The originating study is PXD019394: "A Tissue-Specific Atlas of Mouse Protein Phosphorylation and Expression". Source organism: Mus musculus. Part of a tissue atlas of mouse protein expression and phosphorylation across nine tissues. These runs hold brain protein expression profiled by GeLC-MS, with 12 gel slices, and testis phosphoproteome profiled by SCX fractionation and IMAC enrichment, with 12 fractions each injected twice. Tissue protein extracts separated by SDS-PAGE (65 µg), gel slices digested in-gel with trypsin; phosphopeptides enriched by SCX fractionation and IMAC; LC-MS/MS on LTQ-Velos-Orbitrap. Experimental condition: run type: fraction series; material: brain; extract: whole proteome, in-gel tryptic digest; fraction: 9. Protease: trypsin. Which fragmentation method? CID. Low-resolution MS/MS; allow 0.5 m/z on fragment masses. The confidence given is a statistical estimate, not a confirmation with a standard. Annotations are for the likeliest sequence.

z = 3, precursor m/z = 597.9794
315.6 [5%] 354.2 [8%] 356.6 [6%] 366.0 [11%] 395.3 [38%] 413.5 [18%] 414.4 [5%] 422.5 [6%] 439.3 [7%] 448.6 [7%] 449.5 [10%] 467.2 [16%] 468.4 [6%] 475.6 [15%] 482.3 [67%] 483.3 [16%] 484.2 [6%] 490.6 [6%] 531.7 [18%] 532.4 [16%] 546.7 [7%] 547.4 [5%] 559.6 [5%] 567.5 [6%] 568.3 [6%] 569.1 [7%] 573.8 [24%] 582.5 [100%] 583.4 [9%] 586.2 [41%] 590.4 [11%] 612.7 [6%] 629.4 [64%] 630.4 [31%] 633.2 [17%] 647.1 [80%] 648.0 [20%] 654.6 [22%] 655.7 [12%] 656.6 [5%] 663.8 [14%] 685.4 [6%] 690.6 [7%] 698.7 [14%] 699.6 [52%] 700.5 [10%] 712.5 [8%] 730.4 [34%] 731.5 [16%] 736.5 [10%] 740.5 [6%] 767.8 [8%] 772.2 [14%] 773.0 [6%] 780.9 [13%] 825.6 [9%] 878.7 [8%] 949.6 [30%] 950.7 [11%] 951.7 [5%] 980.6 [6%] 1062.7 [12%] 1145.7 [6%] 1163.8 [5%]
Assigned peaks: 586.2 y4+, 699.6 y5+, 949.6 y7+, 475.6 y7++, 1062.7 y8+, 531.7 y8++, 690.6 y10++, 730.4 b6+, 366.0 b6++, 422.5 b7++, 547.4 b9++, 568.3 y4-H2O+, 395.3 b4-H2O+, 712.5 b6-H2O+, 825.6 b7-H2O+, 413.5 b4+ or b7-H2O++, 700.5 y5+ iso1, 731.5 b6+ iso1, 950.7 y7+ iso1
Sequence: AVLEMWLSYLQPWR
Confidence: strong
Modified residues: none | Formula: C86H126N20O20S | Precursor mass error: -0.8 ppm | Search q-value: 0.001 | Source protein: Sphingomyelin phosphodiesterase 4 (Smpd4, Q6ZPR5) | Residues: 395-408 | Taxon: Mus musculus | Residues the ladder does not order: A1-E4, M5-W6, S8-Y9, Q11-R14